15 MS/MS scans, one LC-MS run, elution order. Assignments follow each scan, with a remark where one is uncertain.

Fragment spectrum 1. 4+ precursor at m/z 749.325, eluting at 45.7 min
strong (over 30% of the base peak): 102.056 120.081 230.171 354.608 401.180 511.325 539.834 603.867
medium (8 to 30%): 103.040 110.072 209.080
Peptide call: (+42.01)-M(+15.99)HGHGGYDS(+79.97)DFSDDEQGGGSSK(+229.16)K(+229.16)
Certainty: very low, 20%
Runners-up: (+42.01)-M(+15.99)HGHGGYDSDFS(+79.97)DDEQGGGSSK(+229.16)K(+229.16) (very low, 20%); (+42.01)-M(+15.99)HGHGGY(+79.97)DSDFSDDEQGGGSSK(+229.16)K(+229.16) (very low, 20%)
The fragments leave the site open.
Annotated peaks under the best match:
imm(E)	102.056
imm(H)	110.072
imm(F)	120.081
tag ion	230.171
y6²⁺	511.325
y7²⁺	539.834
y8²⁺	603.867

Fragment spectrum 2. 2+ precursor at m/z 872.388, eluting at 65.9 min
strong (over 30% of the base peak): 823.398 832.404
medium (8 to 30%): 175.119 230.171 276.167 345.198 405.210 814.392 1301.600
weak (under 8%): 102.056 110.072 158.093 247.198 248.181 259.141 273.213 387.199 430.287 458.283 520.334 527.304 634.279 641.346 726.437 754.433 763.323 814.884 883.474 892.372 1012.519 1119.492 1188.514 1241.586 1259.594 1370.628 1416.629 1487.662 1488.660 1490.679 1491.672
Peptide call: (+229.16)-DIS(+79.97)NLEENDETR
Certainty: very high, 99%
Runners-up: -
Annotated peaks:
imm(E)	102.056
y1-NH3	158.093
y1	175.119
tag ion	230.171
y2-NH3	259.141
y2	276.167
b1	345.198
y3-H2O	387.199
y3	405.210
a2	430.287
b2	458.283
b3-H3PO4	527.304
y5	634.279
b4-H3PO4	641.346
b5-H3PO4	754.433
y6	763.323
p-H3PO4²⁺	823.398
b6-H3PO4	883.474
y7	892.372
b7-H3PO4	1012.519
y9	1119.492
y10-H3PO4	1188.514
b9-H3PO4	1241.586
y11-H3PO4	1301.600
b10-H3PO4	1370.628

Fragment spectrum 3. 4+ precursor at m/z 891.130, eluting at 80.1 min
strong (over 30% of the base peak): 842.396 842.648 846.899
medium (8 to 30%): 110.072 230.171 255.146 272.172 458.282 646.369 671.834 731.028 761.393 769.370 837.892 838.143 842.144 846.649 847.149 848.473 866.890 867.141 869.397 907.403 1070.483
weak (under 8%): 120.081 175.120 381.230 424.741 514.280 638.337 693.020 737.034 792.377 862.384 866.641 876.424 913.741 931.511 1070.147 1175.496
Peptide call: (+229.16)-VEFRHEAEDC(+57.02)K(+229.16)FS(+79.97)DDS(+79.97)DDDFVQPR
Certainty: high, 90%
Runners-up: -
Annotated peaks:
imm(H)	110.072
imm(F)	120.081
y1	175.120
tag ion	230.171
y2-NH3	255.146
y2	272.172
b4²⁺	381.230
b2	458.282
b6²⁺	514.280
y5	646.369
b9²⁺	671.834
y6	761.393
p-H3PO4⁴⁺	866.641
p-H3PO4⁴⁺+i	866.890
p-H3PO4⁴⁺+2i	867.141
y7	876.424
y10-H3PO4	1175.496

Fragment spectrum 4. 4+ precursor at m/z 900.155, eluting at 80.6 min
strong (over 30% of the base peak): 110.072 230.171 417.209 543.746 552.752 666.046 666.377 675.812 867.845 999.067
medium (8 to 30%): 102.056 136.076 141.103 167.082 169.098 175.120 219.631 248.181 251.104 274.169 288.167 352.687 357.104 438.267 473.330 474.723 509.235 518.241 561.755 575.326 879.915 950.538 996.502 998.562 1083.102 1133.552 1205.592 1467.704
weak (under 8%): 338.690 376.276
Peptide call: (+229.16)-HAHEEDSSIDY(+79.97)DLSPTDTAAHEDYVTTRL
Certainty: low, 50%
Runners-up: (+229.16)-HAHEEDSSIDYDLS(+79.97)PTDTAAHEDYVTTRL (very low, 15%); (+229.16)-HAHEEDSSIDYDLSPT(+79.97)DTAAHEDYVTTRL (very low, 10%); (+229.16)-HAHEEDSSIDYDLSPTDT(+79.97)AAHEDYVTTRL (very low, 10%)
The fragments leave the site open.
Annotated peaks under the best match:
imm(E)	102.056
imm(H)	110.072
imm(Y)	136.076
tag ion	230.171
b3²⁺	288.167
b4²⁺	352.687
b5²⁺	417.209
b2	438.267
b6²⁺	474.723
b7-H2O²⁺	509.235
b7²⁺	518.241
b8-H2O²⁺	552.752
b8²⁺	561.755
b3	575.326
b10²⁺	675.812
y16-H2O²⁺	879.915
y8	996.502
y9	1133.552

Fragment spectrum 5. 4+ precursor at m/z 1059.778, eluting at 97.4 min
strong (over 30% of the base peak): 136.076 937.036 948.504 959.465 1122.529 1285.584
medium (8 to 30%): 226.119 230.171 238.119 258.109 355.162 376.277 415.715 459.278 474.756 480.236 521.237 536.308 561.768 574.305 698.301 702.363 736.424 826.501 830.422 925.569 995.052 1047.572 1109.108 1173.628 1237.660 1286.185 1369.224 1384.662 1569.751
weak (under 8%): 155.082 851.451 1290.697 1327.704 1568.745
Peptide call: (+229.16)-TQDQQEYYVTT(+79.97)PGAEVEDPQK(+229.16)ATAVPDSLC(+57.02)K(+229.16)
Certainty: high, 85%
Runners-up: (+229.16)-TQDQQEYYVT(+79.97)TPGAEVEDPQK(+229.16)ATAVPDSLC(+57.02)K(+229.16) (very low, 15%)
The fragments leave the site open.
Annotated peaks under the best match:
imm(Y)	136.076
internal-PG	155.082
internal-PQ	226.119
tag ion	230.171
internal-QE	258.109
internal-PGAE	355.162
y1	376.277
b2	459.278
y6²⁺	474.756
y2	536.308
b3	574.305
b4	702.363
y4	736.424
internal-PQK(+229.16)ATA	826.501
b5	830.422
y5	851.451
y13²⁺	937.036
y6	948.504
b6	959.465
y7	1047.572
b7	1122.529
b8	1285.584
y10	1290.697
b9	1384.662
b11-H3PO4	1568.745
b11-H3PO4+i	1569.751

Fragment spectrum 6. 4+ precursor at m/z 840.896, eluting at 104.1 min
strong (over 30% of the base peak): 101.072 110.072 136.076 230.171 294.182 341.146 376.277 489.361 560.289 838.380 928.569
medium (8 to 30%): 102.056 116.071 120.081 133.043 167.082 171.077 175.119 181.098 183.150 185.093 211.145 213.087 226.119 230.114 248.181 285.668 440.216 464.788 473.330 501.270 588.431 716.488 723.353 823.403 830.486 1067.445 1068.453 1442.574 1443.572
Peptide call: (+229.16)-ASGDYDNDC(+57.02)TNPIT(+79.97)PLC(+57.02)TQPDQVIK(+229.16)
Certainty: moderate, 70%
Runners-up: (+229.16)-ASGDYDNDC(+57.02)TNPITPLC(+57.02)T(+79.97)QPDQVIK(+229.16) (very low, 15%)
The fragments leave the site open.
Annotated peaks under the best match:
imm(Q)	101.072
imm(C(cam))	133.043
imm(Y)	136.076
internal-PI-CO	183.150
internal-PD-CO	185.093
internal-PI	211.145
internal-PD	213.087
internal-QP	226.119
internal-TQ	230.114
tag ion	230.171
internal-QPD	341.146
y1	376.277
internal-PDQV	440.216
y6²⁺	464.788
y2	489.361
b4	560.289
y3	588.431
y4	716.488
b5	723.353
b6	838.380
y6	928.569
b8	1067.445
b8+i	1068.453
b11	1442.574
b11+i	1443.572

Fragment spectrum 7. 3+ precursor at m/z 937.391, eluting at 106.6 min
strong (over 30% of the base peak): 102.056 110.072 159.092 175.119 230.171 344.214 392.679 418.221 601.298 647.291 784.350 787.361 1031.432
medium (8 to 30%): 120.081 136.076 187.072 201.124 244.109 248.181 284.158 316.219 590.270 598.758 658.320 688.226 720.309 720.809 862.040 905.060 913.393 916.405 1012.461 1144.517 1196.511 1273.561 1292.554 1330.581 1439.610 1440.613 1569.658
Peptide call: (+229.16)-NPC(+57.02)GEEDLEGWS(+79.97)DVEHGGDGWR
Certainty: very high, 99%
Runners-up: -
Annotated peaks:
imm(E)	102.056
imm(H)	110.072
imm(W)	159.092
y1	175.119
internal-GE	187.072
tag ion	230.171
internal-GW	244.109
a1	316.219
b1	344.214
y7²⁺	392.679
y3	418.221
y5	590.270
y11-H3PO4²⁺	598.758
b3	601.298
y6	647.291
b4	658.320
internal-PC(+57.02)GEED	688.226
y13-H3PO4²⁺	720.309
y13-H3PO4²⁺+i	720.809
y7	784.350
b5	787.361
y8	913.393
b6	916.405
y9	1012.461
b7	1031.432
b8	1144.517
y11-H3PO4	1196.511
b9	1273.561
b10	1330.581
y13-H3PO4	1439.610
y13-H3PO4+i	1440.613

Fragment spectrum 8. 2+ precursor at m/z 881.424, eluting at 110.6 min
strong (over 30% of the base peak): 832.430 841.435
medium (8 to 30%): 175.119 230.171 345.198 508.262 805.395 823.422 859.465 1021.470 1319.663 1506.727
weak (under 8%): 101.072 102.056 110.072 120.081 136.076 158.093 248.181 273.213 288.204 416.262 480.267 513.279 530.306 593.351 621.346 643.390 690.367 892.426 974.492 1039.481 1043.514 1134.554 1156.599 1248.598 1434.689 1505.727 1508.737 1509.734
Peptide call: (+229.16)-DYLS(+79.97)DSELNQLR
Certainty: very high, 99%
Runners-up: -
Annotated peaks:
imm(Q)	101.072
imm(E)	102.056
imm(Y)	136.076
y1-NH3	158.093
y1	175.119
tag ion	230.171
y2	288.204
b1	345.198
y3	416.262
a2	480.267
b2	508.262
y4-NH3	513.279
y4	530.306
a3	593.351
b3	621.346
y5	643.390
b4-H3PO4	690.367
b5-H3PO4	805.395
p-H3PO4²⁺	832.430
y7	859.465
b6-H3PO4	892.426
y8	974.492
b7-H3PO4	1021.470
y9-H3PO4	1043.514
b8-H3PO4	1134.554
y10-H3PO4	1156.599
b9-H3PO4	1248.598
y11-H3PO4	1319.663

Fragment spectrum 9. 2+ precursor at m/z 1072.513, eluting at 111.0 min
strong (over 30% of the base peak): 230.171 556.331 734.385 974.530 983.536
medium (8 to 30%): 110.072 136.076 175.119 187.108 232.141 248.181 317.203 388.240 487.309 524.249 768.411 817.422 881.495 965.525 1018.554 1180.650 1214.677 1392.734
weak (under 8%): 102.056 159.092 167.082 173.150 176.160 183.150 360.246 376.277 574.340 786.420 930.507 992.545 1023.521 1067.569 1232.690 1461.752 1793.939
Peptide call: (+229.16)-SAVS(+79.97)PDLHIT(+79.97)PIYEGR
Certainty: very high, 99%
Runners-up: -
Annotated peaks:
imm(E)	102.056
imm(H)	110.072
imm(Y)	136.076
y1	175.119
tag ion	230.171
y2	232.141
b1	317.203
a2	360.246
b2	388.240
b3	487.309
y4	524.249
b4-H3PO4	556.331
y6	734.385
b6-H3PO4	768.411
y7-H3PO4	817.422
b7-H3PO4	881.495
y8-H3PO4	930.507
b8-H3PO4	1018.554
p-H3PO4²⁺	1023.521
y9-H3PO4	1067.569
y10-H3PO4	1180.650
y12-H3PO4	1392.734

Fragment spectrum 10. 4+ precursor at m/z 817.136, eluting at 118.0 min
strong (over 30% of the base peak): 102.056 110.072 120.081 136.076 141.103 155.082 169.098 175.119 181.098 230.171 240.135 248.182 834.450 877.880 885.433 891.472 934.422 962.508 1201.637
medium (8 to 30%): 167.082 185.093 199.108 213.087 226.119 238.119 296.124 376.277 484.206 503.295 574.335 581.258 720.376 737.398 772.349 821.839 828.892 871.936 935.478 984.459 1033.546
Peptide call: (+229.16)-Y(+79.97)AAS(+79.97)DSEPERDELLVPAAAGPYATVQR
Certainty: low, 55%
Runners-up: (+229.16)-YAAS(+79.97)DS(+79.97)EPERDELLVPAAAGPYATVQR (very low, 25%); (+229.16)-Y(+79.97)AASDS(+79.97)EPERDELLVPAAAGPYATVQR (very low, 10%)
The fragments leave the site open.
Annotated peaks under the best match:
imm(E)	102.056
imm(Y)	136.076
y1	175.119
internal-AGP	226.119
tag ion	230.171
internal-PAA	240.135
y4	503.295
y5	574.335
y6-NH3	720.376
y6	737.398
y7	834.450
b13-H3PO4²⁺	877.880
y8	891.472
b14-H3PO4²⁺	934.422
y9	962.508
y10	1033.546
y12	1201.637

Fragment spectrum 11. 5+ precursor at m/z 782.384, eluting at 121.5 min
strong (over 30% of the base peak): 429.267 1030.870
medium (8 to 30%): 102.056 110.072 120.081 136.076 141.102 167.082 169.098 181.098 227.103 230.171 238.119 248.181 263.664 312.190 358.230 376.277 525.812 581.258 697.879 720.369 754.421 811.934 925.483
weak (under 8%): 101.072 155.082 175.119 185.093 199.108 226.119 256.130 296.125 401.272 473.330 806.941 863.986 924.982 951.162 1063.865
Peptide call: (+229.16)-GAAPPPAASGHRELALS(+79.97)S(+79.97)PEDLTQDFEELK(+229.16)R
Certainty: moderate, 75%
Runners-up: (+229.16)-GAAPPPAAS(+79.97)GHRELALSS(+79.97)PEDLTQDFEELK(+229.16)R (very low, 10%)
The fragments leave the site open.
Annotated peaks under the best match:
imm(Q)	101.072
imm(E)	102.056
imm(H)	110.072
imm(F)	120.081
internal-AP-CO	141.102
internal-AP	169.098
y1	175.119
internal-PE-CO	199.108
internal-PE	227.103
tag ion	230.171
b2	358.230
a3	401.272
b3	429.267
y6²⁺	525.812
y9²⁺	697.879
y10²⁺	754.421
b15²⁺	806.941
y11²⁺	811.934
y13²⁺	924.982
y13²⁺+i	925.483

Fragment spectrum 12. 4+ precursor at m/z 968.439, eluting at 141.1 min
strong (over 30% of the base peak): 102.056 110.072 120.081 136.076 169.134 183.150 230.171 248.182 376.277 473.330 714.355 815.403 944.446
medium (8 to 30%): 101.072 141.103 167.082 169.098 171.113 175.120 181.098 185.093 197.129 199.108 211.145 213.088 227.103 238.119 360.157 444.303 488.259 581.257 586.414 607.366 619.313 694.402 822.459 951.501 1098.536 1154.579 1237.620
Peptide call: (+229.16)-LTYSQEM(+15.99)C(+57.02)DNIQDM(+15.99)LGDLFT(+79.97)PIETPEAQNR
Certainty: high, 90%
Runners-up: -
Annotated peaks:
imm(Q)	101.072
imm(E)	102.056
imm(F)	120.081
imm(Y)	136.076
y1	175.120
tag ion	230.171
b2	444.303
y4	488.259
b3	607.366
y11-H3PO4²⁺	619.313
b4	694.402
y6	714.355
y7	815.403
b5	822.459
y8	944.446
b6	951.501
b7	1098.536
y10	1154.579
y11-H3PO4	1237.620

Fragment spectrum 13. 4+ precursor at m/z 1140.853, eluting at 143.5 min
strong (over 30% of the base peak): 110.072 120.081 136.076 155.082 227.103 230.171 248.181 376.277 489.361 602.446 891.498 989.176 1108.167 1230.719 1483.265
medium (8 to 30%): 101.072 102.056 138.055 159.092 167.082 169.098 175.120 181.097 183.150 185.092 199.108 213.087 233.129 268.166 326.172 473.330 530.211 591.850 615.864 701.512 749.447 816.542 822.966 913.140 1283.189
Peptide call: (+229.16)-FLELS(+79.97)K(+229.16)EDELHPELESLDGDLDPGLPSTEDVILK(+229.16)
Certainty: high, 90%
Runners-up: -
Annotated peaks:
imm(E)	102.056
imm(H)	110.072
imm(F)	120.081
internal-PG	155.082
internal-PS-H2O	167.082
internal-PS	185.092
internal-PE-CO	199.108
internal-DP	213.087
internal-PE	227.103
tag ion	230.171
internal-PGL	268.166
internal-LDP	326.172
y1	376.277
y2	489.361
internal-PSTED	530.211
y3	602.446
y9²⁺	615.864
y4	701.512
y12²⁺	749.447
y5	816.542
b10-H3PO4²⁺	822.966
b11-H3PO4²⁺	891.498
y9	1230.719
b18-H3PO4²⁺	1283.189
b22-H3PO4²⁺	1483.265

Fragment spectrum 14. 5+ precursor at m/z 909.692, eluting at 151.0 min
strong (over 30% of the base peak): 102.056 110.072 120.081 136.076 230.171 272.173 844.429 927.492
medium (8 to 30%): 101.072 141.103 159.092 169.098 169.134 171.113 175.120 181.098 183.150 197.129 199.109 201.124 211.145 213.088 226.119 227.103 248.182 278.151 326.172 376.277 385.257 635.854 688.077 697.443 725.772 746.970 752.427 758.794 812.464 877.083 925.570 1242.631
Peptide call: (+229.16)-SAPVLIHTSK(+229.16)PFLPDIVLT(+79.97)PLS(+79.97)DELSDIDDAQILPR
Certainty: moderate, 65%
Runners-up: (+229.16)-SAPVLIHTSK(+229.16)PFLPDIVLT(+79.97)PLSDELS(+79.97)DIDDAQILPR (very low, 10%)
The fragments leave the site open.
Annotated peaks under the best match:
imm(Q)	101.072
imm(E)	102.056
imm(H)	110.072
imm(F)	120.081
y1	175.120
tag ion	230.171
y2	272.173
internal-LPD	326.172
y3	385.257
b15³⁺	688.077
b5	697.443
b16³⁺	725.772
b10²⁺	746.970
b17³⁺	758.794
y7	812.464
b13²⁺	925.570
y8	927.492
y11	1242.631

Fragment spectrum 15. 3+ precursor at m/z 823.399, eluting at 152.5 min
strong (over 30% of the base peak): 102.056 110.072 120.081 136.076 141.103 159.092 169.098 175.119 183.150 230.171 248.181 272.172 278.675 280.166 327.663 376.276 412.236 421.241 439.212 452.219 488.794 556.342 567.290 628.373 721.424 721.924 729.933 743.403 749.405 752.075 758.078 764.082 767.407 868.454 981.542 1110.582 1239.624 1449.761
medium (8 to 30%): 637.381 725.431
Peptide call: (+229.16)-SRT(+79.97)PTS(+79.97)PLEELTSLFTSGR
Certainty: moderate, 80%
Runners-up: (+229.16)-S(+79.97)RTPTS(+79.97)PLEELTSLFTSGR (very low, 15%)
The fragments leave the site open.
Annotated peaks under the best match:
imm(E)	102.056
imm(F)	120.081
y1	175.119
tag ion	230.171
b3-H3PO4²⁺	278.675
b3²⁺	327.663
b3-H3PO4	556.342
y5	567.290
y7	767.407
y8	868.454
y9	981.542
y10	1110.582
y11	1239.624
y13	1449.761

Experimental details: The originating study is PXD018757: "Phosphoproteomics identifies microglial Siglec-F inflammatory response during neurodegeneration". Source organism: Mus musculus. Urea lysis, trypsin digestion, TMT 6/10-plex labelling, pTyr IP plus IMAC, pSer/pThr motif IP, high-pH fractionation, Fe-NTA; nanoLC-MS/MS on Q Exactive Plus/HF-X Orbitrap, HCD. Sample details: method: TMT labelled, phosphopeptide enrichment, LC-MS/MS. Protease for the digest: trypsin. Fragmentation was done with HCD.